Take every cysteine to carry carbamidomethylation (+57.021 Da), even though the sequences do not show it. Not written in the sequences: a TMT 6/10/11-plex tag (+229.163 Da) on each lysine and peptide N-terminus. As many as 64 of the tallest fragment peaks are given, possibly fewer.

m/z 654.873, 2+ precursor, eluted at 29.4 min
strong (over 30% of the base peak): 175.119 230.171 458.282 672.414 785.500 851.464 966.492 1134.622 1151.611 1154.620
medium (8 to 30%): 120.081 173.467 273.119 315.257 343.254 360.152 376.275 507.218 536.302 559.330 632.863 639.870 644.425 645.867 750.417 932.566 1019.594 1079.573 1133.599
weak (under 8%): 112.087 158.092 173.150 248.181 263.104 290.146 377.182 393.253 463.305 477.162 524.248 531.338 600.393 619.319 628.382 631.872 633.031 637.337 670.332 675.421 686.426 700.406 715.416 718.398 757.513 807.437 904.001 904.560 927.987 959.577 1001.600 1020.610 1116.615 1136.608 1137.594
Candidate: LDTIIFSDR
Confidence in the match: very strong
Alternatives: nothing close
Molecular formula: C56[13C]4H98N13[15N]O18
Theoretical neutral mass: 1307.7288 Da
Share of listed intensity explained: 65%
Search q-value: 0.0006
From protein: Putative ABC transporter (CrMRP2, Q50JT7)
Position in protein: 1355-1363
Taxon: Chlamydomonas reinhardtii
Explained peaks: [(112.087, "imm R-NH3"), (120.081, "imm F"), (158.092, "y1-NH3"), (175.119, "y1"), (230.171, "whole tag"), (273.119, "y2-NH3"), (290.146, "y2"), (315.257, "a1"), (343.254, "b1"), (360.152, "y3-NH3"), (377.182, "y3"), (458.282, "b2"), (507.218, "y4-NH3"), (524.248, "y4"), (531.338, "a3"), (559.330, "b3"), (619.319, "y5-H2O"), (637.337, "y5"), (645.867, "p-H2O 2+"), (672.414, "b4"), (750.417, "y6"), (785.500, "b5"), (851.464, "y7"), (932.566, "b6"), (966.492, "y8"), (1019.594, "b7"), (1116.615, "b8-H2O"), (1134.622, "b8")]

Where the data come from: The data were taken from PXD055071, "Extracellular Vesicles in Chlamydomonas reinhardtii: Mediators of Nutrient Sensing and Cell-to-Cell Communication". The biological material was derived from Chlamydomonas reinhardtii. Sample details: material: extracellular vesicles from culture medium. Proteolytic enzyme: trypsin. Acquisition details: instrument Orbitrap Fusion, fragmentation HCD.